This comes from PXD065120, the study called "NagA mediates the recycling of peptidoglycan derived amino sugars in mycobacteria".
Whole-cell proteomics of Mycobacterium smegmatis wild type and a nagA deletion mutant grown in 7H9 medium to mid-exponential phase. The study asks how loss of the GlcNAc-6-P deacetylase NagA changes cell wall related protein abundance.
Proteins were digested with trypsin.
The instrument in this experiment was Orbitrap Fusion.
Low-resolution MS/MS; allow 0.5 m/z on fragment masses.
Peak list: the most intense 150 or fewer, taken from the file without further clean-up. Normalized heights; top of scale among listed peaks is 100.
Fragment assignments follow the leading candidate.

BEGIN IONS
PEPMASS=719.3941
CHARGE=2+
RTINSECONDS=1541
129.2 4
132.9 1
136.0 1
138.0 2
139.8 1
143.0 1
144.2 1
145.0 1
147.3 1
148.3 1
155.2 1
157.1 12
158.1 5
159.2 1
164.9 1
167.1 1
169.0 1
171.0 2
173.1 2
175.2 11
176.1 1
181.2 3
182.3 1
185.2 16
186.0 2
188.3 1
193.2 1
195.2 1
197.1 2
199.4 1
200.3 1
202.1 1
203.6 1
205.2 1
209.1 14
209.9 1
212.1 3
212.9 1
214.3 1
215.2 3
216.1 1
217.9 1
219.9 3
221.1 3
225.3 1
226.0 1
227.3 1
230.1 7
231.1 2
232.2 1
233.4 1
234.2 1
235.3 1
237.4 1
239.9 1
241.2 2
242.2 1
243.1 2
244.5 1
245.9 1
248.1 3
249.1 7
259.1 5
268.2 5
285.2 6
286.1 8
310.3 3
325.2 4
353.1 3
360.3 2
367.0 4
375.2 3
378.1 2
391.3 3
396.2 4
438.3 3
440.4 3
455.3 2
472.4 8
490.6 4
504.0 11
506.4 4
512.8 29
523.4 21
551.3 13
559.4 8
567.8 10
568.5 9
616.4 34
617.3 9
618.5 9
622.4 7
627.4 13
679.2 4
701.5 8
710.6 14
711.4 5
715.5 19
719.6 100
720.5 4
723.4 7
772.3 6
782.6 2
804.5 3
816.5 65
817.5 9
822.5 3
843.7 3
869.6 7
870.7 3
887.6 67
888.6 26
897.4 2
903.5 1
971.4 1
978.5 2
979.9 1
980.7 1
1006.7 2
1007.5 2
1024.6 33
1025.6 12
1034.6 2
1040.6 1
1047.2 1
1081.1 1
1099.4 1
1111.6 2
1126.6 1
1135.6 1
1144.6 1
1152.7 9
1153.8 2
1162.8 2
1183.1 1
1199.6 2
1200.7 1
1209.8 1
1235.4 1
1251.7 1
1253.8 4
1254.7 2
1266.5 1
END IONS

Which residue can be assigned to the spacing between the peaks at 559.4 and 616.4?
Between the peaks lies a gap of 57.0, matching glycine (G), for which the residue mass is 57.0.

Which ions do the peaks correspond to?
y1 +R 175.2, y3 +VT 375.2, y4 +P 472.4, y5 +S 559.4, y6 +G 616.4, y7 +V 715.5, y8 +T 816.5, y9 +A 887.6, y10 +H 1024.6, y10^2 512.8, y11 +Q 1152.7, y12 +T 1253.8, y12^2 627.4, b2 +AL 185.2, b3 +T 286.1, b5 +QH 551.3, b6 +A 622.4, b7 +T 723.4, b8 +V 822.5, y4-17 455.3, y9-18 869.6, y10-18 1006.7, y10-17 1007.5, y10-18^2 504.0, y11-17 1135.6, y12-18^2 618.5, b3-18 268.2, b8-18 804.5, a5 523.4, y1-18 or a2 157.1, prec-18^2 710.6, y6 isotope 617.3, y8 isotope 817.5, y9-18 isotope 870.7, y9 isotope 888.6, y10 isotope 1025.6, y11 isotope 1153.8, y12 isotope 1254.7

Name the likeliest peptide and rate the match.
ALTQHATVGSPVTR [secure, 99%]

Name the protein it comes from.
1,4-alpha-glucan branching enzyme (MSMEG_2349, A0QUV4), residues 419 to 432.

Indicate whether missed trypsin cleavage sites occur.
No.